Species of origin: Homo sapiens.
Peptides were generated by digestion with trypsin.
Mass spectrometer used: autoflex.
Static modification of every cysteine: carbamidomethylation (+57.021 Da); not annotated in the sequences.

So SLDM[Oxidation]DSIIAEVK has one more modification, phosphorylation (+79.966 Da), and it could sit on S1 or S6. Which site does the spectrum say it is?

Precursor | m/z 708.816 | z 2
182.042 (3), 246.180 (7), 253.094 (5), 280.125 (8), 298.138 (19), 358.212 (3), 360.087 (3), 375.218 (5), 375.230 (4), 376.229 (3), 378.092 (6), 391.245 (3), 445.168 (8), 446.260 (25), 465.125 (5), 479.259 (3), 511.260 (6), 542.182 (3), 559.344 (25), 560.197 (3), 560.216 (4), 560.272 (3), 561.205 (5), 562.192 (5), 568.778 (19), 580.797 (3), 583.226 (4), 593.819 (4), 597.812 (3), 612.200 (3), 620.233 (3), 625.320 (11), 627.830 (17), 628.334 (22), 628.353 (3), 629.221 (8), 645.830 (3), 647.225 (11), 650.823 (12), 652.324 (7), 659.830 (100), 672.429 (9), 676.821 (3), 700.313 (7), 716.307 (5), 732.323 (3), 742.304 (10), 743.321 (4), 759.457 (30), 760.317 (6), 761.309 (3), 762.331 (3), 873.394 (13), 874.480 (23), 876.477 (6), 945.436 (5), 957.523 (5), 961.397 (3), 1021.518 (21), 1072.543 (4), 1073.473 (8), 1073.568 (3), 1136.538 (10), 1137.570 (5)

y7 at 759.457, y8 at 874.480 and y9 at 1021.518 can be matched with the modification on S1, but not with it on S6. The residue carrying it is S1: S[Phospho]LDM[Oxidation]DSIIAEVK.

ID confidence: 0.99
Peaks accounted for:
246.180: y2
253.094: a2
298.138: b3-H3PO4
375.218: y3
378.092: internal-DM[Oxidation]D
445.168: b4-H3PO4
446.260: y4
465.125: internal-DM[Oxidation]DS
511.260: y9 2+
559.344: y5
560.197: b5-H3PO4
560.272: y10-NH3 2+
568.778: y10 2+
625.320: y11 2+
647.225: b6-H3PO4
659.830: parent-H3PO4 2+
672.429: y6
676.821: parent-CH4SO 2+
700.313: parent-NH3 2+
759.457: y7
760.317: b7-H3PO4
873.394: b8-H3PO4
874.480: y8
957.523: y9-CH4SO
1021.518: y9
1072.543: y10-CH4SO
1073.473: b10-H3PO4
1136.538: y10